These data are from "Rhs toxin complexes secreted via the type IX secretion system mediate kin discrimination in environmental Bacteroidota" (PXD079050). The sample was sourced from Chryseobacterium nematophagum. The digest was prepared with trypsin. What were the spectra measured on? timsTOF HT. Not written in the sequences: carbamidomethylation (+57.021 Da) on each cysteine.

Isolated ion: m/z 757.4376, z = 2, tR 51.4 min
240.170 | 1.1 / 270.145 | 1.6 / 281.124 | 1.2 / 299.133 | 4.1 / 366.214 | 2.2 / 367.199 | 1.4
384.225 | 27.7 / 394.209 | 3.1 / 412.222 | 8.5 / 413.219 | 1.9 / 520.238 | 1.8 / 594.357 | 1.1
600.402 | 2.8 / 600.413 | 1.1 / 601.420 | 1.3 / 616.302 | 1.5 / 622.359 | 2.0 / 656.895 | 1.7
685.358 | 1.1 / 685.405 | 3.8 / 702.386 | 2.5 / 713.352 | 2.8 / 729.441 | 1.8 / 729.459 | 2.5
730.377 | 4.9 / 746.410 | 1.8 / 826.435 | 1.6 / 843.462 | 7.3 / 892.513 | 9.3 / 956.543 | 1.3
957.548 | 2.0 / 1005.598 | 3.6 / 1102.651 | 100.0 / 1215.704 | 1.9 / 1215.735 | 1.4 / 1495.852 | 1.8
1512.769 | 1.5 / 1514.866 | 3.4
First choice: SGGPIPIYENLLIK
Estimated probability: 99%
Modifications: none | Elemental formula: C71H116N16O20 | Error: +3.6 ppm | Matched intensity: 80% | Backbone bonds with an ion: 8 of 13 | Residues the ladder does not order: S1-G2, N10-K14
Marked peaks: 600.413 -> y5; 729.459 -> y6 +E; 892.513 -> y7 +Y; 1005.598 -> y8 +I; 1102.651 -> y9 +P; 1215.735 -> y10 +I; 656.895 -> y11^2 +P; 685.405 -> y12^2 +G; 299.133 -> b4; 412.222 -> b5 +I; 622.359 -> b7 +PI; 281.124 -> b4-H2O; 394.209 -> b5-H2O; 384.225 -> a5; 594.357 -> a7; 520.238 -> internal IYEN; 730.377 -> internal PIYENL